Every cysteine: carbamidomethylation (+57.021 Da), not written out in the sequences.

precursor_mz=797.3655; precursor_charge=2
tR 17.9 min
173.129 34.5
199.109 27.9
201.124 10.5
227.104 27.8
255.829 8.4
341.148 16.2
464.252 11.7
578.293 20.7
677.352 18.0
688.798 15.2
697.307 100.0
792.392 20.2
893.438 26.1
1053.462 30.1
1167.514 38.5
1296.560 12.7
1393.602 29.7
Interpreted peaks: 464.252 (y4), 578.293 (y5), 677.352 (y6), 792.392 (y7), 893.438 (y8), 1053.462 (y9), 1167.514 (y10), 1296.560 (y11), 1393.602 (y12), 697.307 (y12++), 201.124 (b2), 688.798 (y12-NH3++), 173.129 (a2), 199.109 (internal PE-CO), 227.104 (internal PE), 341.148 (internal PEN)
Interpretation: SIPENCTDVNTSTR
Confidence in the match: confident
Modified residues: only the fixed ones; Theoretical neutral mass: 1592.7100 Da; Cleavages seen: 9 of 13; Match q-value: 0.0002

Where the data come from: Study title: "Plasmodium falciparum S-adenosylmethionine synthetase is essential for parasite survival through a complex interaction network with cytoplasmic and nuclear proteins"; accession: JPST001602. Sample conditions: organism: Plasmodium falciparum; strain: NF54; extract: streptavidin pull-down of biotinylated proteins; method: nanoLC-MS/MS Orbitrap Exploris 480 DDA positive mode. Proteolysis was carried out with trypsin. Fragmentation type: HCD.